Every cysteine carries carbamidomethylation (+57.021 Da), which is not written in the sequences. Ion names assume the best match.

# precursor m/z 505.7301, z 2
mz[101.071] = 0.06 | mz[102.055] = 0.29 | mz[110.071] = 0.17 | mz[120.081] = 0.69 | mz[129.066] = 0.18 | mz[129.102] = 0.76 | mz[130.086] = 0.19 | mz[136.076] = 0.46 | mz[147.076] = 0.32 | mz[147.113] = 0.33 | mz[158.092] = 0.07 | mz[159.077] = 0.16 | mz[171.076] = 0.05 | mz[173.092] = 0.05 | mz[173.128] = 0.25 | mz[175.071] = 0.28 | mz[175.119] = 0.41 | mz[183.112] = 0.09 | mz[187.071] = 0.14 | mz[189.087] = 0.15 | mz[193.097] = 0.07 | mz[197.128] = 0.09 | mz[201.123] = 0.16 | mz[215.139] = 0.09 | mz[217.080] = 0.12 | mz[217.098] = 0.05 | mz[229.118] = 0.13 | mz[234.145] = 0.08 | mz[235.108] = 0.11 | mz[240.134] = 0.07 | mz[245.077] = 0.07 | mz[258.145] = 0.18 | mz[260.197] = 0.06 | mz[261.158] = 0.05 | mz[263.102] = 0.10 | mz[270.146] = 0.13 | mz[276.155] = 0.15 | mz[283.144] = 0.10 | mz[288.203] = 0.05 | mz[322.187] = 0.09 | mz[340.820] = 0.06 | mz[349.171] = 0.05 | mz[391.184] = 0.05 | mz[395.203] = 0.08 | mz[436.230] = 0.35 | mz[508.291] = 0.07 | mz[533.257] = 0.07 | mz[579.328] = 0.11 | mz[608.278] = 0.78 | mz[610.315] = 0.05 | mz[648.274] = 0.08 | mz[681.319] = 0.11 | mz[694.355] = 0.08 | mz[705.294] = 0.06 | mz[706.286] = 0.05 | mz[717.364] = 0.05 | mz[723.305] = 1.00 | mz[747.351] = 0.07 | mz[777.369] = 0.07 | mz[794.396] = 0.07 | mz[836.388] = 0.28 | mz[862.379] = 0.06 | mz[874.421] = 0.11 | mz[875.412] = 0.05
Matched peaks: y1 +R = 175.119, y2 +F = 322.187, y3 +N = 436.230, y5 +GD = 608.278, y6 +N(deam) = 723.305, y7 +L = 836.388, b2 +SS = 175.071, y1-NH3 = 158.092, y6-H2O = 705.294, y6-NH3 = 706.286, b3-H2O = 270.146, a2 = 147.076, SL-CO internal = 173.128, SL-H2O internal = 183.112, SL internal = 201.123, LN(deam) internal = 229.118, imm. F = 120.081
Potential peptides:
1. SSLN(deam)GDNFR (prob. 99%)
PTMs: deamidation on N4; Theoretical neutral mass: 1009.4465 Da; From protein: Leucyl-cystinyl aminopeptidase (LNPEP, Q9UIQ6); Residues: 912-920; Organism: Homo sapiens; Residues whose order the peaks leave open: G5-D6

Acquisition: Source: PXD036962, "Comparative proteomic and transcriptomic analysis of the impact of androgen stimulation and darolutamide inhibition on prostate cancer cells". The analysed material came from Homo sapiens. The proteins had been digested by trypsin. Recorded with HCD fragmentation (instrument: Q Exactive Plus).